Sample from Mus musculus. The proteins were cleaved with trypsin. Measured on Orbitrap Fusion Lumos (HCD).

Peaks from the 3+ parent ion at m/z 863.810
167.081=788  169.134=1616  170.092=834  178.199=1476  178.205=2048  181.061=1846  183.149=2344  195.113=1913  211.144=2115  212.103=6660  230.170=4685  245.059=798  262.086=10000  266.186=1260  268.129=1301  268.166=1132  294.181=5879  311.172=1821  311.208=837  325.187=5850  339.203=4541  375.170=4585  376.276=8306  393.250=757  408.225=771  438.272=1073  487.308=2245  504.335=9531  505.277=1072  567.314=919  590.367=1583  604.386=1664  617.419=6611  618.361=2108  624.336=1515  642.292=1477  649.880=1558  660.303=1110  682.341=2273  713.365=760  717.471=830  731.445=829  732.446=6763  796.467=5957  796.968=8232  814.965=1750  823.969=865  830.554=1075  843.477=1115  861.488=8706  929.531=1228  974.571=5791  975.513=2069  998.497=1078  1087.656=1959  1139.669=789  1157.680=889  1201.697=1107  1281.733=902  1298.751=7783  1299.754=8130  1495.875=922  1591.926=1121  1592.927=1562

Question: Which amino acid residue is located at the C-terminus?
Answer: K, that is, lysine.

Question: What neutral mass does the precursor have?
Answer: M = (m/z − 1.00728) × 3 = 2588.408 Da.

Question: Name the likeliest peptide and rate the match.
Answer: NM[Oxidation]LPSTPLQPPVPNLLEDIQK[TMT6plex] [0.99]

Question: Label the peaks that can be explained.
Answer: int LP-CO at 183.149; int PP at 195.113; int LP at 211.144; int PN at 212.103; cleaved tag at 230.170; b(2)-NH3 at 245.059; b(2) at 262.086; int PPV at 294.181; b(3)-CH4SO at 311.172; int PNL at 325.187; int PLQ at 339.203; b(3) at 375.170; y(1) at 376.276; b(4)-CH4SO at 408.225; int PNLL at 438.272; y(2)-NH3 at 487.308; y(2) at 504.335; int PPVPN at 505.277; int PNLLE at 567.314; y(3) at 617.419; int PPVPNL at 618.361; int PSTPLQ at 624.336; b(6)-H2O at 642.292; y(9)++ at 649.880; b(6) at 660.303; int PNLLED at 682.341; y(4) at 732.446; y(12)++ at 796.467; y(12)++ isotope at 796.968; y(5)-H2O at 843.477; y(5) at 861.488; y(6) at 974.571; b(9) at 998.497; y(7) at 1087.656; y(8) at 1201.697; y(9)-NH3 at 1281.733; y(9) at 1298.751; y(9) isotope at 1299.754; y(12) at 1591.926; y(12) isotope at 1592.927

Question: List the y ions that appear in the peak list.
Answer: y1, y2, y3, y4, y5, y6, y7, y8, y9 and y12.

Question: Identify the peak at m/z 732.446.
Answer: m/z: 732.446 | Ion: y(4) | Description: the last 4 residues (DIQK), charge 1+

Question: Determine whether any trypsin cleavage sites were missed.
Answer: It has none.